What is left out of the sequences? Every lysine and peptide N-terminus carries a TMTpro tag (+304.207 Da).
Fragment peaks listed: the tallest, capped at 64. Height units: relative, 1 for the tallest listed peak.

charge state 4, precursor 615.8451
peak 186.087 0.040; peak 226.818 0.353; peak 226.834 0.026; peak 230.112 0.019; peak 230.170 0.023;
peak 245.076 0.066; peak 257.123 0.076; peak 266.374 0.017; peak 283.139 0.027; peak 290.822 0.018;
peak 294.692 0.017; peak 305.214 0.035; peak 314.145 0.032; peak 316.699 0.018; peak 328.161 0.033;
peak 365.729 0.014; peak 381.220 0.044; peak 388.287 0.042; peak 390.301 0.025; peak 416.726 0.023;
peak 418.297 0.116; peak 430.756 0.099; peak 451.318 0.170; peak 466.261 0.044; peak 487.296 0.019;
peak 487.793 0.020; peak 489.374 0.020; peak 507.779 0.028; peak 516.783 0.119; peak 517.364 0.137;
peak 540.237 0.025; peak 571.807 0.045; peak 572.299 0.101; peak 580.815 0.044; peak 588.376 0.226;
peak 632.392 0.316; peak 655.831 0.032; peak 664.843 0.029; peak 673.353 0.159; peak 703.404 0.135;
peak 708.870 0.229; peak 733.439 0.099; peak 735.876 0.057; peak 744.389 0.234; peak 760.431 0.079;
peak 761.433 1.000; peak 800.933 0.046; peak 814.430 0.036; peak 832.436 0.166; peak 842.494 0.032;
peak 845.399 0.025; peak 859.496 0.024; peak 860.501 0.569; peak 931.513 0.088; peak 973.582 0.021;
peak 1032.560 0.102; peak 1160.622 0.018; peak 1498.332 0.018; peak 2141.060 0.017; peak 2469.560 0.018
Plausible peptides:
1. LVDEVLAANAQTVEDHK 99%
Calculated monoisotopic mass: 2459.3517 Da | Precursor mass error: -0.2 ppm | Intensity explained: 80% | Backbone bonds with an ion: 15 of 16 | From protein: Aspartyl/glutamyl-tRNA(Asn/Gln) amidotransferase subunit B (gatB, P61341) | Taxon: Bdellovibrio bacteriovorus | Neutral mass: 2459.351 Da
Fragment assignments: y1 at 451.318, y2 at 588.376, y2(2+) at 294.692, y3 at 703.404, y4(2+) at 416.726, y5 at 931.513, y5(2+) at 466.261, y6 at 1032.560, y6(2+) at 516.783, y7 at 1160.622, y7(2+) at 580.815, y9(2+) at 673.353, y10(2+) at 708.870, y11(2+) at 744.389, y12(2+) at 800.933, b1 at 418.297, b2 at 517.364, b3 at 632.392, b4 at 761.433, b5 at 860.501, b6 at 973.582, y4-H2O at 814.430, y6-H2O(2+) at 507.779, y7-H2O(2+) at 571.807, y7-NH3(2+) at 572.299, y9-NH3(2+) at 664.843, y11-NH3(2+) at 735.876, b5-H2O at 842.494, a1 at 390.301, a2 at 489.374, a4 at 733.439, internal AN at 186.087, internal QT at 230.112, internal DE at 245.076, internal AAN at 257.123, internal NAQ at 314.145, internal AANA at 328.161, tag ion at 305.214

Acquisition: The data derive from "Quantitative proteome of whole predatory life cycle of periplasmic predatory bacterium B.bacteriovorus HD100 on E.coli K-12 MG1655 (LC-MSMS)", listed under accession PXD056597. Sample source (organism): Bdellovibrio bacteriovorus HD100. Conditions of this sample: strain: HD100 and K-12 MG1655; material: cell pellet; genotype: wild type; medium: Ca/HEPES buffer. The digestion used trypsin. Acquired on Orbitrap Fusion Lumos.